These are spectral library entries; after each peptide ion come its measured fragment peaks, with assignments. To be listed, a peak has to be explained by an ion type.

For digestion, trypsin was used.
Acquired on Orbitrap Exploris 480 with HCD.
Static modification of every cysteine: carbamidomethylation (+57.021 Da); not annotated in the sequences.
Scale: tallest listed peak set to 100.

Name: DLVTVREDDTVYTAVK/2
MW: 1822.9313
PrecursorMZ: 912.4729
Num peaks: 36
129.102 40 y1-H2O
130.086 29 y1-NH3
136.076 100 imm Y
147.113 63 y1
201.123 22 a2
229.118 22 b2
246.181 37 y2
247.108 18 int(YT-H2O)
265.119 7 int(YT)
317.218 17 y3
328.186 10 b3
418.267 19 y4
572.776 17 b10++
581.328 16 y5
613.304 15 b11-H2O++
622.311 9 b11++
745.359 11 b13-H2O++
754.364 9 b13++
854.958 18 y15++
903.468 15 precursor-H2O++
928.473 12 b8
1043.500 28 b9
1126.542 14 b10-H2O
1144.548 38 b10
1215.614 13 a11
1225.604 7 b11-H2O
1243.615 80 b11
1378.678 10 y12-NH3
1406.675 26 b12
1479.727 8 y13-NH3
1489.716 8 b13-H2O
1507.719 11 b13
1550.769 12 a14
1578.774 34 b14
1649.839 15 a15
1677.843 22 b15
Match confidence: 99%

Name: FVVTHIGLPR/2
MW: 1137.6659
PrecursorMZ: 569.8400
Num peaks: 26
120.081 74 imm F
173.129 9 int(VT-CO)
175.119 22 y1
201.123 16 int(VT)
219.149 100 a2
223.156 7 int(HI-CO)
239.114 15 int(TH)
247.144 75 b2
251.150 7 int(HI)
255.146 13 y2-NH3
272.170 12 y2
338.181 11 int(VTH)
346.212 10 b3
346.714 46 y6++
352.200 7 int(THI)
397.238 33 y7++
442.277 74 y4
446.777 30 y8++
451.263 11 int(VTHI)
496.306 12 y9++
555.361 57 y5
584.320 7 b5
692.420 53 y6
776.449 5 y7-NH3
793.468 88 y7
892.536 88 y8
Match confidence: 99%